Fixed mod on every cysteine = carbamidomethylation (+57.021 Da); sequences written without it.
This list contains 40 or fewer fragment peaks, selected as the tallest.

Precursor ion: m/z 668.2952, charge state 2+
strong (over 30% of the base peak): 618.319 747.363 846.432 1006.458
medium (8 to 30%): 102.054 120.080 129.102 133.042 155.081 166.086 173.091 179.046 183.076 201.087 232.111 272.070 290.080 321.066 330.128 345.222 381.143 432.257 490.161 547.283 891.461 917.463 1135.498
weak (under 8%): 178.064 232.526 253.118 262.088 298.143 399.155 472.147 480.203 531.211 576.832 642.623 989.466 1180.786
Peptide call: EAECVEADSGRL (almost certain)
Modifications: only the fixed ones | Chemical formula: C52H86N16O23S | Theoretical neutral mass: 1334.5772 Da | Precursor mass error: -1.0 ppm | Intensity explained: 71% | Bond coverage: 8 of 11
Interpreted peaks: 747.363 -> y7, 846.432 -> y8, 1006.458 -> y9, 618.319 -> y6, 547.283 -> y5, 1135.498 -> y10, 133.042 -> immonium C(cam), 173.091 -> a2, 102.054 -> a1, 432.257 -> y4, 201.087 -> b2, 183.076 -> b2-H2O, 490.161 -> b4, 345.222 -> y3, 330.128 -> b3, 290.080 -> int(EC), 272.070 -> int(EC-H2O), 472.147 -> b4-H2O

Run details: Species sampled: Homo sapiens. The fragments were produced by HCD.